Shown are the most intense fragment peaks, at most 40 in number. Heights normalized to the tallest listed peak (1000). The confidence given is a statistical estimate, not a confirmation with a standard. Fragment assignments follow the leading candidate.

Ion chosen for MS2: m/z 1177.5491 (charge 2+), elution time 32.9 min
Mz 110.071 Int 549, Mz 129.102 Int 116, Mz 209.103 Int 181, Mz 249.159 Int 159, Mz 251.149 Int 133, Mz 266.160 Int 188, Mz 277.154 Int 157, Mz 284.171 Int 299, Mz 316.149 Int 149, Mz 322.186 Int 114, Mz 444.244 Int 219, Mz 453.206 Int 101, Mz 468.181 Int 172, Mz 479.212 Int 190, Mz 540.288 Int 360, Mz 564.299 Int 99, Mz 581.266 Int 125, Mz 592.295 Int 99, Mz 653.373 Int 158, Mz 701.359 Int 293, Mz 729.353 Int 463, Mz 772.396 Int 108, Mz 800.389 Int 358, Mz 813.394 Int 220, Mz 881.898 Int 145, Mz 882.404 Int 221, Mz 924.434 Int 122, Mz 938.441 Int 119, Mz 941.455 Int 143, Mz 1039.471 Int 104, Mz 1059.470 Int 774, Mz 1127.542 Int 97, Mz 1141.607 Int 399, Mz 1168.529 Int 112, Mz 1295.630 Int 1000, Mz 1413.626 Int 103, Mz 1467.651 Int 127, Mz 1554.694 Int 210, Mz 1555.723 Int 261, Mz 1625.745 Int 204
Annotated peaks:
y2 284.171
y5 540.288
y6 653.373
y7 813.394
y8 941.455
y9 1127.542
y11 1295.630
y13 1467.651
y14 1554.694
y15 1625.745
y16^2 881.898
y17^2 938.441
y19^2 1039.471
b2 277.154
b4 479.212
b5 592.295
b6 729.353
b7 800.389
b10 1059.470
b13 1413.626
y1-H2O 129.102
y2-H2O 266.160
y8-NH3 924.434
a2 249.159
a5 564.299
a6 701.359
a7 772.396
parent-H2O^2 1168.529
internal HA 209.103
internal LH 251.149
internal LSD 316.149
internal LHA 322.186
internal SDLH 453.206
immonium H 110.071
y16^2 iso1 882.404
Top candidate: YLSDLHASGDPAWQC[Carbamidomethyl]IGAQHK
Chance of being right: 0.99
Formula: C103H152N30O32S
Calculated monoisotopic mass: 2353.0910 Da
Mass error: -3.1 ppm
Protein match: Exocyst complex component 2 (EXOC2, Q96KP1)
Location: 359-379
Organism: Homo sapiens

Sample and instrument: The sample material stems from Homo sapiens. Recorded for this sample: run type: fraction series; strain: MHCC97H; material: cells; health: hepatocellular carcinoma; method: Q Exactive, data-dependent LC-MS/MS. The spectra were recorded with HCD fragmentation.